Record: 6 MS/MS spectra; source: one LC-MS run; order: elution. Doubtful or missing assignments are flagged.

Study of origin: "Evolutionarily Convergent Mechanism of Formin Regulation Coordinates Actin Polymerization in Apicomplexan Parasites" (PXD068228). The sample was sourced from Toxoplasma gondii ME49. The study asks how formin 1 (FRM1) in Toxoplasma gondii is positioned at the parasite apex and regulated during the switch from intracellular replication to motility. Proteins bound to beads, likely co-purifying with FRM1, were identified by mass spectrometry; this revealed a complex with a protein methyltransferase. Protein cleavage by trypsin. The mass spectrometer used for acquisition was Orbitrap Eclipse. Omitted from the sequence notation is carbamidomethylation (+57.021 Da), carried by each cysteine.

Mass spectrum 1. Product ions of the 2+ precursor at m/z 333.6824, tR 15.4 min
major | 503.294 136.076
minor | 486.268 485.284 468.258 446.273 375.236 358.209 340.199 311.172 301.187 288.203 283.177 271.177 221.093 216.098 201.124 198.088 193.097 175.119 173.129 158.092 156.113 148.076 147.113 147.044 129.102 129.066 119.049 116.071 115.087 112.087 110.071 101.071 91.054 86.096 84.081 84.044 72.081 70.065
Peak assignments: nothing assigned
Potential peptides: unidentified
Measured neutral mass: 665.350 Da

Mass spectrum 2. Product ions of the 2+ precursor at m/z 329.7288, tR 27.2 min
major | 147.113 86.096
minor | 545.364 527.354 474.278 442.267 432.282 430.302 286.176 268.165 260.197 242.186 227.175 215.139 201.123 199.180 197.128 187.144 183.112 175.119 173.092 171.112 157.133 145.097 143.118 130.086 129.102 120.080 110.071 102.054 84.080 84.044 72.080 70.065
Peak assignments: nothing assigned
Potential peptides: no reliable match
Measured neutral mass: 657.443 Da

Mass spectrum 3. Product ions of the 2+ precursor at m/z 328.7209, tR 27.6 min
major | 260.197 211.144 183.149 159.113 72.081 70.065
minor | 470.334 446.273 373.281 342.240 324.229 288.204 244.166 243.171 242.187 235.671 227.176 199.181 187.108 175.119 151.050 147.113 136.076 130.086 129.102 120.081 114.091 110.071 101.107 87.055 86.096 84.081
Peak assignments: nothing assigned
Potential peptides: no peptide assigned
Measured neutral mass: 655.427 Da

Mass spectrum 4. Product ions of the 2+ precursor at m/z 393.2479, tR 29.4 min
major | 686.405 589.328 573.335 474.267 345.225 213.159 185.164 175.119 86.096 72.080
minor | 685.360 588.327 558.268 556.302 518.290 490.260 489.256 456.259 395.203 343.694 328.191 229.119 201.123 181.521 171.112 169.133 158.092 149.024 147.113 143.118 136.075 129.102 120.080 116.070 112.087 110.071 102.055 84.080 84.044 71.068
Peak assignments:
y1 175.12
y3 345.23
y4 474.27
y5 573.34
b2 213.16
y1-NH3 158.09
y4-H2O 456.26
a2 185.16
VA-CO internal 143.12
VA internal 171.11
VE-CO internal 201.12
VE internal 229.12
imm(V) 72.08
imm(E-H2O) 84.04
imm(L/I) 86.10
imm(E) 102.06
imm(R-NH3) 112.09
Potential peptides:
1. VLVEVAR [long shot]
2. VLVEAVR [long shot]
3. LVVEAVR [long shot]
Different peptides fit this precursor.
Measured neutral mass: 784.481 Da

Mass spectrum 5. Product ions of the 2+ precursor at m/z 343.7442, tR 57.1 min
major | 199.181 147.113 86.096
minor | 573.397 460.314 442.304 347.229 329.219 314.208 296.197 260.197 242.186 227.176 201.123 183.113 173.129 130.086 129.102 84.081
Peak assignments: nothing assigned
Potential peptides: unknown
Measured neutral mass: 685.474 Da

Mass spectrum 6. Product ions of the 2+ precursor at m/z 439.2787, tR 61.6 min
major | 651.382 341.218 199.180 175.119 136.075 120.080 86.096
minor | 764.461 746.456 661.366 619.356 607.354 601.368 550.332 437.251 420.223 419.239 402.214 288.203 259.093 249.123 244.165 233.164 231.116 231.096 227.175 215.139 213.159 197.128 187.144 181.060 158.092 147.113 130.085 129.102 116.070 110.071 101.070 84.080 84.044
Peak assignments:
y1 175.12
y3 437.25
y4 550.33
y5 651.38
y6 764.46
b2 227.18
y1-NH3 158.09
y3-H2O 419.24
y3-NH3 420.22
y6-H2O 746.46
a2 199.18
LT-CO internal 187.14
LT-H2O internal 197.13
LT internal 215.14
imm(L/I) 86.10
imm(Y) 136.08
Potential peptides:
1. LLTLYVR [very likely]
PTMs: none
Molecular formula: C42H72N10O10
Measured neutral mass: 876.543 Da